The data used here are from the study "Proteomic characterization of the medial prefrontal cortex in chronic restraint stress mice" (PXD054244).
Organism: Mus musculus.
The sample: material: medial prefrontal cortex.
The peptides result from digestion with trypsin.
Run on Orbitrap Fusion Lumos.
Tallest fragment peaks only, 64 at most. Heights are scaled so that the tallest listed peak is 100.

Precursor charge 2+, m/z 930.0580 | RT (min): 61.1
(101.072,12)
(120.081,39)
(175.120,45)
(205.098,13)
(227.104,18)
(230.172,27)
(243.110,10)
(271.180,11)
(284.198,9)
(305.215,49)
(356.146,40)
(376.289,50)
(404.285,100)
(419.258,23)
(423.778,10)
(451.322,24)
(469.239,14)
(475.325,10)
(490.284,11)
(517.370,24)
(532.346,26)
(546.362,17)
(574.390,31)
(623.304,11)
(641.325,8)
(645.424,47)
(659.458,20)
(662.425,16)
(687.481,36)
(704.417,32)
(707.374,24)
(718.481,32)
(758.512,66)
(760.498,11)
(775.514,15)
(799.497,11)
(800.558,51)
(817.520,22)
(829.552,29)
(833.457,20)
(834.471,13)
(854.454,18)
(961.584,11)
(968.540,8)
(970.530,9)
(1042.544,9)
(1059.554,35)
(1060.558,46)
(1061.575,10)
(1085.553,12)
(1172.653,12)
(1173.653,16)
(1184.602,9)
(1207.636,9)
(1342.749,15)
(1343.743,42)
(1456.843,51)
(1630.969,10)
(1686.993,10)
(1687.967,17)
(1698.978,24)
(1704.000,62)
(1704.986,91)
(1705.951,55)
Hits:
1. (+304.21)-VLGLLPEEITAMLR [99%]
Chemical formula: C78[13C]7H148N18[15N]2O23S
Share of listed intensity explained: 36%
Backbone bonds with an ion: 9 of 13
Observed mass: 1858.101 Da
Residues the ladder does not order: P6-E7, I9-T10, A11-L13
Explained peaks: y1 = 175.120, y4 = 490.284, y6 = 704.417, y7 = 833.457, y9 = 1059.554, y10 = 1172.653, y12 = 1342.749, b1 = 404.285, b2 = 517.370, b3 = 574.390, b4 = 687.481, b5 = 800.558, y2-NH3 = 271.180, y9-NH3 = 1042.544, a1 = 376.289, LGL internal = 284.198, PEE internal = 356.146, whole tag = 305.215, y10 13C = 1173.653